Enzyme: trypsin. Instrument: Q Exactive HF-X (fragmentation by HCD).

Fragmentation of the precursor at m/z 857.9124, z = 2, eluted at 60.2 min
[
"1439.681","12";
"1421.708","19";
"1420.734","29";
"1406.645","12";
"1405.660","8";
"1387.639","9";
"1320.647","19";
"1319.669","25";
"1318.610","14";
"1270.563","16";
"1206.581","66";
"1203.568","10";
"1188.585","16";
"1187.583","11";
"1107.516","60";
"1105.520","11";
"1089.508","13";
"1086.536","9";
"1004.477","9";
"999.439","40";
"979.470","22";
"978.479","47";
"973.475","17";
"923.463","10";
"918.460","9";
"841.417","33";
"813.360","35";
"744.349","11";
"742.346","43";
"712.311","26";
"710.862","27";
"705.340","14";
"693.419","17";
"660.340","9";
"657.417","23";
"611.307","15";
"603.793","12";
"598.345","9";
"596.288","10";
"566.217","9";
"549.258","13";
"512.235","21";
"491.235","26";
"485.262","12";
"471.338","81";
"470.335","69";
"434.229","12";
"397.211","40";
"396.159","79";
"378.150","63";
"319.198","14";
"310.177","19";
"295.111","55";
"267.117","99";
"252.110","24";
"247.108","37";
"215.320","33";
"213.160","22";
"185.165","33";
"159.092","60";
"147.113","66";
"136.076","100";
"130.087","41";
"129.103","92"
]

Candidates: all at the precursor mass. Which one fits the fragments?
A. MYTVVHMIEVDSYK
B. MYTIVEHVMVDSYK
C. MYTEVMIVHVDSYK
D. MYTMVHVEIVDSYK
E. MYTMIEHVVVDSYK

The peptide is MYTIVEHVMVDSYK (B). Matching b and y ions: 14 for A, 21 for B, 14 for C, 14 for D and 14 for E.

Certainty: near certain
Peak assignments:
129.103 y1-H2O
130.087 y1-NH3
136.076 Y immonium
147.113 y1
185.165 int IV-CO
213.160 int IV
267.117 a2
295.111 b2
310.177 y2
378.150 b3-H2O
396.159 b3
397.211 y3
491.235 b4-H2O
512.235 y4
603.793 y10(2+)
611.307 y5
660.340 y11(2+)
710.862 y12(2+)
742.346 y6
841.417 y7
973.475 b8
978.479 y8
1089.508 y9-H2O
1107.516 y9
1188.585 y10-H2O
1203.568 b10
1206.581 y10
1318.610 b11
1319.669 y11
1387.639 b12-H2O
1405.660 b12
1420.734 y12